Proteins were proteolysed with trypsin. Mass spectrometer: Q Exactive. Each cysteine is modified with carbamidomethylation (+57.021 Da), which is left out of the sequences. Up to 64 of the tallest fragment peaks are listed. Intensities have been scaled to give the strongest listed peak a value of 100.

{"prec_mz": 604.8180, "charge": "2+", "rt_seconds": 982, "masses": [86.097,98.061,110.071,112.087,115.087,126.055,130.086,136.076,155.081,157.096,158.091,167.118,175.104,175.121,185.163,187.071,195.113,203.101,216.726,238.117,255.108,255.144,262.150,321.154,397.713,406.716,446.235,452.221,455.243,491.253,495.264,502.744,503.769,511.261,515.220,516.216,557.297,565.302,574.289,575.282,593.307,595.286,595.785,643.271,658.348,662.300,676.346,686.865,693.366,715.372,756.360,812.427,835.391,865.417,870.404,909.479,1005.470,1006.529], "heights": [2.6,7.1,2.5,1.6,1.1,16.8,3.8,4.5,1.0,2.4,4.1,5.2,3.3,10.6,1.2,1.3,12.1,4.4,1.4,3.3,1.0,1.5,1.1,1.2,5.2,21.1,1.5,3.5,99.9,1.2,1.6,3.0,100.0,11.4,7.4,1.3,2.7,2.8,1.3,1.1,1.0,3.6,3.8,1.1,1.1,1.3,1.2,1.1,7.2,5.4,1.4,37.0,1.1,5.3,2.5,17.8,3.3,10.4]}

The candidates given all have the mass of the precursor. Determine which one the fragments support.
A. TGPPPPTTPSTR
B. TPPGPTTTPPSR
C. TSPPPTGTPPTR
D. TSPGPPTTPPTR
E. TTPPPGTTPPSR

Candidate E: TTPPPGTTPPSR.

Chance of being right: 0.99
Ion assignments:
112.087,R-NH3 immonium
155.081,PG internal
158.091,y1-NH3
167.118,PP-CO internal
175.104,a2
175.121,y1
195.113,PP internal
203.101,b2
262.150,y2
397.713,y8-H2O²⁺
406.716,y8²⁺
446.235,y9-H2O²⁺
455.243,y9²⁺
503.769,y10²⁺
557.297,y5
658.348,y6
715.372,y7
812.427,y8
909.479,y9
1006.529,y10
Looks chimeric with: ADRGDQLGGYR (2+, m/z 604.29): b2 187.071, y4 452.221, b5 515.220, y6 693.366, b7 756.360, y8 865.417, b9 870.404